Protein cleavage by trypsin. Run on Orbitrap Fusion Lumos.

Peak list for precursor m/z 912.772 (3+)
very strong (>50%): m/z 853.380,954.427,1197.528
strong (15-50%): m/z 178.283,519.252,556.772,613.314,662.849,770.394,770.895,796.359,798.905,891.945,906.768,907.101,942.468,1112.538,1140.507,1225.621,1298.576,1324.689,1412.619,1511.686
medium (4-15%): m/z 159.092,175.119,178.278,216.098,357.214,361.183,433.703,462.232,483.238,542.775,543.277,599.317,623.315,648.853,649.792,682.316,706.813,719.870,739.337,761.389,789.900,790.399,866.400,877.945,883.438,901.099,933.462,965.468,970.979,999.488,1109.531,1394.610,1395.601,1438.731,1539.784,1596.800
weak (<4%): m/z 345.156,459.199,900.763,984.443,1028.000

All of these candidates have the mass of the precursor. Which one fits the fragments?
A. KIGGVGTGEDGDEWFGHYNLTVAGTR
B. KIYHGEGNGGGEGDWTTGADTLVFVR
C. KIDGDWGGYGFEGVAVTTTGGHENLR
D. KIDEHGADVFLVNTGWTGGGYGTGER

Option: D; peptide: KIDEHGADVFLVNTGWTGGGYGTGER.

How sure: firm, 99%
What each peak is: y1+ at 175.119; y3+ at 361.183; y4+ at 462.232; y5+ at 519.252; y6+ at 682.316; y7+ at 739.337; y8+ at 796.359; y9+ at 853.380; y10+ at 954.427; y11+ at 1140.507; y12+ at 1197.528; y13+ at 1298.576; y13++ at 649.792; y14+ at 1412.619; y14++ at 706.813; y15+ at 1511.686; b3+ at 357.214; b5+ at 623.315; b8+ at 866.400; b8++ at 433.703; b9+ at 965.468; b9++ at 483.238; b10+ at 1112.538; b10++ at 556.772; b11+ at 1225.621; b11++ at 613.314; b12+ at 1324.689; b12++ at 662.849; b13+ at 1438.731; b13++ at 719.870; b14+ at 1539.784; b14++ at 770.394; b15+ at 1596.800; b15++ at 798.905; b16++ at 891.945; b17++ at 942.468; b18++ at 970.979; b19++ at 999.488; b20++ at 1028.000; b21++ at 1109.531; y14-H2O+ at 1394.610; y14-NH3+ at 1395.601; b14-H2O++ at 761.389; b15-H2O++ at 789.900; b15-NH3++ at 790.399; b16-NH3++ at 883.438; b17-H2O++ at 933.462; precursor-H2O+++ at 906.768; precursor-NH3+++ at 907.101; internal NT at 216.098; internal TGW at 345.156; internal NTGW at 459.199; Imm-W at 159.092; b14++ M+1 at 770.895